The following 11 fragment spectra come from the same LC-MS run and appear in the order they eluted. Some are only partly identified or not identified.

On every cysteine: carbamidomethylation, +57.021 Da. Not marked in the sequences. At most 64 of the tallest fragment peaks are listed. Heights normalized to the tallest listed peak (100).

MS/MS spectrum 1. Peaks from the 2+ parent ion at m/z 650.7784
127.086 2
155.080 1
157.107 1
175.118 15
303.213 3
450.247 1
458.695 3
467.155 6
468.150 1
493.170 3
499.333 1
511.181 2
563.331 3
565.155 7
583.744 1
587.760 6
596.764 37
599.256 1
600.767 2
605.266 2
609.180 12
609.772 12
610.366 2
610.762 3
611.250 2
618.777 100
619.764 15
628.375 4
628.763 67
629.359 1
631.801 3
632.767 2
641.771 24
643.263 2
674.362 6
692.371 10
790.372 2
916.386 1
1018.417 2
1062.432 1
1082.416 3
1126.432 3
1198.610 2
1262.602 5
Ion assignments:
a2: 127.086
b2: 155.080
y1-H2O: 157.107
y1: 175.118
y2: 303.213
y3: 450.247
y7++: 458.695
y4-CH4SO: 499.333
y4: 563.331
b6: 609.180
precursor-CH4SO++: 618.777
y5-CH4SO: 628.375
precursor-H2O++: 641.771
y5-H2O: 674.362
y5: 692.371
y7: 916.386
b10-CH4SO: 1062.432
b10: 1126.432
Sequence: GPTEADELM[+15.9949]KR, carrying a calcium ion in place of two protons (+37.947 Da) at an undetermined site [high]

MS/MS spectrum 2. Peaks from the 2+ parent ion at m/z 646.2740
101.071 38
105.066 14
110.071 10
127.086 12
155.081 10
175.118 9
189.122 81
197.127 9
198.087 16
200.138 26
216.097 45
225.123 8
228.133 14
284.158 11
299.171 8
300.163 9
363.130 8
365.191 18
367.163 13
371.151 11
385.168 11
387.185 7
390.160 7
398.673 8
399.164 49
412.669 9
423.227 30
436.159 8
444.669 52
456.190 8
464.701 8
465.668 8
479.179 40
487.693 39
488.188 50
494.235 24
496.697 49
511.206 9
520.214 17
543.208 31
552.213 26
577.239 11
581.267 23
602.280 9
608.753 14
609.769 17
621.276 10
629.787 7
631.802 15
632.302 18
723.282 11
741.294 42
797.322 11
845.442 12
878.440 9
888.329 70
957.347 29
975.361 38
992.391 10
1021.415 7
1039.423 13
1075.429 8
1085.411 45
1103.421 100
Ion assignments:
imm(Q): 101.071
imm(H): 110.071
y2: 189.122
int(SQ-H2O): 198.087
a2: 200.138
int(SQ): 216.097
b2: 228.133
y3-H2O: 299.171
int(M[+15.9949]SQ): 363.130
b3: 365.191
b6++: 371.151
y4-NH3: 387.185
b7-NH3++: 436.159
b7++: 444.669
b8-H2O++: 479.179
b8++: 488.188
b4: 494.235
b9-H2O++: 543.208
b9++: 552.213
b5: 581.267
b10++: 608.753
b6-H2O: 723.282
b6: 741.294
b7: 888.329
b8-H2O: 957.347
b8: 975.361
b9-CH4SO: 1039.423
a9: 1075.429
b9-H2O: 1085.411
b9: 1103.421
Sequence: NIHESCM[+15.9949]SQIG [very high]

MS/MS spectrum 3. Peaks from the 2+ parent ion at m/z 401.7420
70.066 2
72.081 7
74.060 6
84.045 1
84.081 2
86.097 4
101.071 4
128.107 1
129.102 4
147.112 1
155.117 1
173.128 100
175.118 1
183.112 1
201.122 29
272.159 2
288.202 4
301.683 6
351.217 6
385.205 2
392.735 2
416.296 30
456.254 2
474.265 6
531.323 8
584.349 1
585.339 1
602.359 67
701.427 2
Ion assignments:
imm(V): 72.081
a1: 74.060
imm(K-NH3): 84.081
imm(L/I): 86.097
y1-H2O: 129.102
y1: 147.112
a2: 173.128
b2-H2O: 183.112
b2: 201.122
b3: 272.159
y5++: 301.683
y6++: 351.217
precursor-H2O++: 392.735
y3: 416.296
int(ADIR): 456.254
y4: 531.323
y5-H2O: 584.349
y5-NH3: 585.339
y5: 602.359
y6: 701.427
Sequence: TVADIRK [very high]

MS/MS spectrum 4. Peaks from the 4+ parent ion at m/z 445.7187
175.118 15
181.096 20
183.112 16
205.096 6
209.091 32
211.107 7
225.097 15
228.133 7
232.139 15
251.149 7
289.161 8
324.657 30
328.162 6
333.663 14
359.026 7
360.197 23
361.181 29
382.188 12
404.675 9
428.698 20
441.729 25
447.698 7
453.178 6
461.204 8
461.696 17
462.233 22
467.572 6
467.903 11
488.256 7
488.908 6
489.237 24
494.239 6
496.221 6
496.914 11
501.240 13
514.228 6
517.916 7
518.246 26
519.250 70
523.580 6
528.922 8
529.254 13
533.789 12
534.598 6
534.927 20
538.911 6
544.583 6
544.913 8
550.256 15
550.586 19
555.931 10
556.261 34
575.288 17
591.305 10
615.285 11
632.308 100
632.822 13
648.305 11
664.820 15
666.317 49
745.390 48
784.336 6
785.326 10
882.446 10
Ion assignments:
y1: 175.118
b2-NH3: 211.107
b2: 228.133
y2: 289.161
y3: 360.197
y8++: 441.729
y4: 488.256
y13+++: 489.237
y10++: 533.789
y15+++: 556.261
y5: 575.288
y11++: 591.305
y6-NH3: 615.285
y6: 632.308
y12-CH4SO++: 632.822
y12++: 664.820
y7: 745.390
b7: 785.326
y8: 882.446
Sequence: LNSHM[+15.9949]N[+0.9840]ALHLGSQANR [very high]

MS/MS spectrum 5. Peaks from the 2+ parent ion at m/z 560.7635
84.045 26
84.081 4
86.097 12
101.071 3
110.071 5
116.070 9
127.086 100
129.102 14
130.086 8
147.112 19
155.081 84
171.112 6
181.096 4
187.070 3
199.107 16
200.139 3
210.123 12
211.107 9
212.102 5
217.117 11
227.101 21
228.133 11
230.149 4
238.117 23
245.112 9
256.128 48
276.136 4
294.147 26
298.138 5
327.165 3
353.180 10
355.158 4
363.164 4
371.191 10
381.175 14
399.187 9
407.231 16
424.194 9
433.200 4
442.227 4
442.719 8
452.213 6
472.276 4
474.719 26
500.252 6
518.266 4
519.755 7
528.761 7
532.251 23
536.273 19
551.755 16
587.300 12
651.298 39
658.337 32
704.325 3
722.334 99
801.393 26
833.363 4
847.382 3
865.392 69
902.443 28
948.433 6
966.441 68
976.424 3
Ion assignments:
imm(E-H2O): 84.045
imm(K-NH3): 84.081
imm(L/I): 86.097
a2: 127.086
y1-H2O: 129.102
y1-NH3: 130.086
y1: 147.112
b2: 155.081
int(PT-CO): 171.112
int(PT-H2O): 181.096
int(AD): 187.070
int(PT): 199.107
int(TE[+14.0157]-CO): 217.117
int(TE[+14.0157]-H2O): 227.101
a3: 228.133
y2-CH4SO: 230.149
b3-H2O: 238.117
int(TE[+14.0157]): 245.112
b3: 256.128
y2-H2O: 276.136
y2: 294.147
a4: 371.191
b4-H2O: 381.175
b4: 399.187
y3: 407.231
y7-H2O++: 424.194
y7++: 433.200
b5-H2O: 452.213
y4-CH4SO: 472.276
y8-H2O++: 474.719
y9-CH4SO++: 500.252
y4-H2O: 518.266
precursor-CH4SO++: 528.761
y9++: 532.251
y4: 536.273
precursor-H2O++: 551.755
y5-CH4SO: 587.300
y5: 651.298
y6-CH4SO: 658.337
y6-H2O: 704.325
y6: 722.334
y7-CH4SO: 801.393
y7-H2O: 847.382
y7: 865.392
y8-CH4SO: 902.443
y8-H2O: 948.433
y8: 966.441
Sequence: GPTE[+14.0157]ADELM[+15.9949]K [high]

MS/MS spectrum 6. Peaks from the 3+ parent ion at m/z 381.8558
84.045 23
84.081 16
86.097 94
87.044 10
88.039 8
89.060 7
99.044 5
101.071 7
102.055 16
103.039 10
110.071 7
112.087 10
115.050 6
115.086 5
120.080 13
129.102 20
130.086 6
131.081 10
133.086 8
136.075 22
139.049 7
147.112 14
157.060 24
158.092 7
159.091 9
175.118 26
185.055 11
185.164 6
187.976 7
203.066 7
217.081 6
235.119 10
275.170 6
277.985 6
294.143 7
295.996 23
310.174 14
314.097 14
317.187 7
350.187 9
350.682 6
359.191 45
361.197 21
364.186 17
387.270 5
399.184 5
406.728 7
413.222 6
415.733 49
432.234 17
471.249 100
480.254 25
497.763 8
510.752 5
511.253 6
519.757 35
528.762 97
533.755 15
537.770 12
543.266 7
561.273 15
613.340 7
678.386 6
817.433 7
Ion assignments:
imm(E-H2O): 84.045
imm(L/I): 86.097
imm(D): 88.039
imm(E): 102.055
imm(R-NH3): 112.087
y1-NH3: 158.092
imm(W): 159.091
y1: 175.118
b2-H2O: 185.055
b2: 203.066
b3: 314.097
y5-H2O++: 350.187
y5-NH3++: 350.682
y5++: 359.191
y2: 361.197
y6-H2O++: 406.728
y6++: 415.733
y3: 432.234
y7++: 471.249
y8-H2O++: 519.757
y8++: 528.762
y4-H2O: 543.266
y4: 561.273
Sequence: SDE[-18.0106]LREAWR [moderate] or SD[-18.0106]ELREAWR [very low]
Same sequence; the site is what is uncertain.

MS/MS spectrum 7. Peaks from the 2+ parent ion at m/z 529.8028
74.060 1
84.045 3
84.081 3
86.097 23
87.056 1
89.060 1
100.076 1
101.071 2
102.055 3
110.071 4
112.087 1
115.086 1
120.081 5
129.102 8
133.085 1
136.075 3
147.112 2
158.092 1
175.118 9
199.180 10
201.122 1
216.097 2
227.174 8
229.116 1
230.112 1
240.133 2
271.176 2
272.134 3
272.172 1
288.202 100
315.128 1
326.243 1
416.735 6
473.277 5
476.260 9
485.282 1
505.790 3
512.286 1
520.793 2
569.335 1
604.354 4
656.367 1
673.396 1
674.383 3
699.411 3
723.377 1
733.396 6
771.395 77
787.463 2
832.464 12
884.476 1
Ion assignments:
imm(T): 74.060
imm(L/I): 86.097
imm(R-NH3): 112.087
y1-NH3: 158.092
y1: 175.118
int(TV): 201.122
int(DI): 229.116
y2-NH3: 271.176
b2: 272.134
y2: 288.202
precursor-H2O++: 520.793
b6: 656.367
y6: 674.383
b7: 771.395
y7: 787.463
b8: 884.476
Sequence: S[+27.9949]RLTVADIR [low] or [+27.9949]-SRLTVADIR [very low]
Same sequence; the site is what is uncertain.

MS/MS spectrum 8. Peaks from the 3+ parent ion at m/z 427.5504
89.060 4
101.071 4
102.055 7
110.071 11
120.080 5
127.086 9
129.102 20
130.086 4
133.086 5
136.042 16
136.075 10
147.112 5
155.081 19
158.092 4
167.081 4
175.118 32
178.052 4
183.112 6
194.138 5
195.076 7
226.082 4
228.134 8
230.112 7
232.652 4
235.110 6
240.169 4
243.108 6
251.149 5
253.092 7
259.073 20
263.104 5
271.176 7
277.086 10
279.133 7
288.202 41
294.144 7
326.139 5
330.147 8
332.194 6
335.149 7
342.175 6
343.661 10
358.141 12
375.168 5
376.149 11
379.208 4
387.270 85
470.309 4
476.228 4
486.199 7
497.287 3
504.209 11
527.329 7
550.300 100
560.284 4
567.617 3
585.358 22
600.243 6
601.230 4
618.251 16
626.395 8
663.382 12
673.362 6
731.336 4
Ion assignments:
imm(Q): 101.071
a1: 102.055
y1-NH3: 158.092
y1: 175.118
y3++: 194.138
int(VQ): 228.134
int(M[+31.9898]V-CO): 235.110
int(QN): 243.108
b2-H2O: 259.073
int(M[+31.9898]V): 263.104
y2-NH3: 271.176
b2: 277.086
y2: 288.202
y5++: 332.194
int(VQN): 342.175
b3-H2O: 358.141
int(M[+15.9949]VQ): 375.168
b3: 376.149
y3: 387.270
b4-H2O: 486.199
b4: 504.209
y4: 550.300
b5-H2O: 600.243
b5-NH3: 601.230
b5: 618.251
y5: 663.382
b6: 731.336
Sequence: EM[+15.9949]VQNLM[+31.9898]VLR [high]

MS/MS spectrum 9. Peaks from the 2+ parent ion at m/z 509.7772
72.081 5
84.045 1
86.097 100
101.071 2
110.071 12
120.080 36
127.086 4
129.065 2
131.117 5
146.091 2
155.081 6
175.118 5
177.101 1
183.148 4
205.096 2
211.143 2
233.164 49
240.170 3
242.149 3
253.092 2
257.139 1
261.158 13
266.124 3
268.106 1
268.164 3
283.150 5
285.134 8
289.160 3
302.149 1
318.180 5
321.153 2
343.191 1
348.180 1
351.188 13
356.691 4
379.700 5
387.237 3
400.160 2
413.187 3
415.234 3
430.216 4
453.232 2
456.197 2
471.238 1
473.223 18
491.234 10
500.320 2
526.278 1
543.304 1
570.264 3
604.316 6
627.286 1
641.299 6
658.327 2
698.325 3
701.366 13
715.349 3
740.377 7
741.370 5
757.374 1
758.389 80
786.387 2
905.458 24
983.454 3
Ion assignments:
imm(L/I): 86.097
imm(F): 120.080
int(GP-CO): 127.086
int(GP): 155.081
y1: 175.118
int(FG-CO): 177.101
int(PI-CO): 183.148
int(FG): 205.096
int(PI): 211.143
a2: 233.164
b2: 261.158
int(GPI): 268.164
y2: 289.160
int(FGP): 302.149
b3: 318.180
y5++: 351.188
y6++: 379.700
a4: 387.237
b4: 415.234
y7++: 453.232
y3-H2O: 473.223
y3: 491.234
y4: 604.316
y5: 701.366
y6-NH3: 741.370
y6: 758.389
y7: 905.458
Sequence: IFGPIW[+15.9949]NR [high]

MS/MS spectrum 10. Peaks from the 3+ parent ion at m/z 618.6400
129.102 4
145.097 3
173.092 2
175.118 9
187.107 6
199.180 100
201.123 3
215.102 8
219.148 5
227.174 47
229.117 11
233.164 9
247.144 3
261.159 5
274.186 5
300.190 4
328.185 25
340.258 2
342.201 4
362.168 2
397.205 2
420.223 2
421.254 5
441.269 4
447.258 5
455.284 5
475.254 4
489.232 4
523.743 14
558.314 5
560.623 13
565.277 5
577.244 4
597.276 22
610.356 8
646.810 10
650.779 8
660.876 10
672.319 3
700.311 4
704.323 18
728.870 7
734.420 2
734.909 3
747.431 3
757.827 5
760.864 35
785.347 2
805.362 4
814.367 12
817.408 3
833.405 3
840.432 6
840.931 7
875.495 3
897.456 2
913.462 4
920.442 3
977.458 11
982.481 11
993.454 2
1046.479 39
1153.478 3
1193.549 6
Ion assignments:
y1: 175.118
int(DV-CO): 187.107
a2: 199.180
int(LD-CO): 201.123
int(DV): 215.102
int(VF-CO): 219.148
b2: 227.174
int(LD): 229.117
int(VF): 247.144
y2: 274.186
int(LDV): 328.185
b3: 340.258
int(ILD): 342.201
int(DVF): 362.168
y3: 421.254
int(ILDV): 441.269
b4: 455.284
int(LDVF): 475.254
y4: 558.314
y9++: 577.244
y10++: 650.779
y11++: 700.311
y12++: 757.827
y13-H2O++: 805.362
y13++: 814.367
y8: 993.454
y9: 1153.478
Sequence: LILDVFCGSQM[+31.9898]HFVR [moderate]

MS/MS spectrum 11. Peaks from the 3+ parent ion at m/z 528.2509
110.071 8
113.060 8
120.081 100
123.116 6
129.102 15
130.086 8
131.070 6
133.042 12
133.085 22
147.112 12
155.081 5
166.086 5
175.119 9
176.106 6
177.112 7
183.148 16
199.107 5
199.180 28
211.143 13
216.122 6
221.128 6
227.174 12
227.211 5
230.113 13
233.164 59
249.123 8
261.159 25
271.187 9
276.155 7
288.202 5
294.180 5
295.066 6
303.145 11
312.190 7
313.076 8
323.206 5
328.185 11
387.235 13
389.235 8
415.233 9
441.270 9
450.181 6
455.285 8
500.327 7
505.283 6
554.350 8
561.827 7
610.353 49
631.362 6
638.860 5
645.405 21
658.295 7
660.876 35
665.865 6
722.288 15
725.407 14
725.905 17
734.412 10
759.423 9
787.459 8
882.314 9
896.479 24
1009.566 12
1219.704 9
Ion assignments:
imm(H): 110.071
imm(F): 120.081
imm(C(cam)): 133.042
y1: 166.086
a2: 199.180
b2: 227.174
y2: 303.145
int(LDV): 328.185
int(ILDV): 441.270
y3: 450.181
b4: 455.285
b5: 554.350
y6-CH4SO: 658.295
y6: 722.288
y7: 882.314
Sequence: LILDVFCGSQM[+15.9949]HF [high]

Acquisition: Organism: Homo sapiens. Proteins were digested with trypsin. Fragment spectra were generated by HCD and measured on Q Exactive.